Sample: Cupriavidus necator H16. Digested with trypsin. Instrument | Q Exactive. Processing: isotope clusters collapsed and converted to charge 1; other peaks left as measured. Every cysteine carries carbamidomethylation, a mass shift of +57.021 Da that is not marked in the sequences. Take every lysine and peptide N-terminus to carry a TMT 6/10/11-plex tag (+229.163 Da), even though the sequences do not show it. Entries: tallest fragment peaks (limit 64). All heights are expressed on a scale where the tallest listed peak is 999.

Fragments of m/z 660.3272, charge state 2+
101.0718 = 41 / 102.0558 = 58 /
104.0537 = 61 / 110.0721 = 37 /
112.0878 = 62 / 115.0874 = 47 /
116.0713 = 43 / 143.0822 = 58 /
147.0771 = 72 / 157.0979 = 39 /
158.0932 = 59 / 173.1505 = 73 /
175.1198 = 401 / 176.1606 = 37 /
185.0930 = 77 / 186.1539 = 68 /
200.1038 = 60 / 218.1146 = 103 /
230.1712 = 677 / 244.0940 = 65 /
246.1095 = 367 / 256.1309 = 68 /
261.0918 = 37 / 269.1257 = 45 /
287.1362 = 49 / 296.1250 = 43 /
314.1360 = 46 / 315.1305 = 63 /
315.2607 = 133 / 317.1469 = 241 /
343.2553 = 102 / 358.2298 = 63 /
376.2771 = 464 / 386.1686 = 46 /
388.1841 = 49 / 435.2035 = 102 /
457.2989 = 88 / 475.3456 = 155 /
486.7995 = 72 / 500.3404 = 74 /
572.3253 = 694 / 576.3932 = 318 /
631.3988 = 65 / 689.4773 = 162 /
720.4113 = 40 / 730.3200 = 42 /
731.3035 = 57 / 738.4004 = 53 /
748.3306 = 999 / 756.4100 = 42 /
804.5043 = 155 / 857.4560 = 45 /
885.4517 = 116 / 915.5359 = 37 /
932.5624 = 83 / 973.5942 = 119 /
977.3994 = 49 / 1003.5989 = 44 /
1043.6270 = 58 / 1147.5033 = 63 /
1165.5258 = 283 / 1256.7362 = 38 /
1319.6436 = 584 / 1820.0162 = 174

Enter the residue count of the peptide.
Length: 9 residues.

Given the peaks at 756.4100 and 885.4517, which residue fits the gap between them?
Gap 129.0417: glutamate (E), residue mass 129.0426.

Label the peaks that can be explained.
102.0558 = immonium E | 104.0537 = immonium M | 112.0878 = immonium R-NH3 | 158.0932 = y1-NH3 | 175.1198 = y1 | 230.1712 = intact tag | 287.1362 = y2-NH3 | 296.1250 = internal-PSE-H2O | 314.1360 = internal-PSE | 315.2607 = a1 | 343.2553 = b1 | 435.2035 = y3 | 457.2989 = b2 | 572.3253 = b3 | 730.3200 = y6-H2O | 731.3035 = y6-NH3 | 738.4004 = b5-H2O | 748.3306 = y6 | 756.4100 = b5 | 857.4560 = a6 | 885.4517 = b6 | 977.3994 = y8 | 1319.6436 = precursor

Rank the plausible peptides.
{"INDPSEMER": "very high, 99%"}

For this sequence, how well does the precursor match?
Calculated m/z 660.3268 implies an error of +0.6 ppm.

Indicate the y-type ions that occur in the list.
y1, y3, y6 and y8.